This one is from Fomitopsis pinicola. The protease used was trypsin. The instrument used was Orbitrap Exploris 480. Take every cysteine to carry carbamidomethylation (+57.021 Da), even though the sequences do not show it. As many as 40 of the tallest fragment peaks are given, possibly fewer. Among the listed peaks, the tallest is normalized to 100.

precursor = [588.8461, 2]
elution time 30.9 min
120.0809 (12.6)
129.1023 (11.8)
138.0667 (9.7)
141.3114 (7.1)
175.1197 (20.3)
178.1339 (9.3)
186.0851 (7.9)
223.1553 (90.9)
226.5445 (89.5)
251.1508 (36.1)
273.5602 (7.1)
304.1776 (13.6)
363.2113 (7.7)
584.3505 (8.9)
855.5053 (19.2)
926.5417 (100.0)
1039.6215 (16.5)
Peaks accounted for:
  175.12 y1 +R
  584.35 y6
  855.51 y9 +TAV
  926.54 y10 +A
  1039.62 y11 +I
  251.15 b2 +HI
  304.18 b3-H2O
  223.16 a2
Best candidate: HIATAVAGLAPR
Assignment confidence: 0.90
Other contenders: -
Mass error: +0.1 ppm | Bond coverage: 5 of 11 | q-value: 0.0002 | Precursor neutral mass: 1175.678 Da | Order not fixed by the main ion series: T4-V6, A7-P11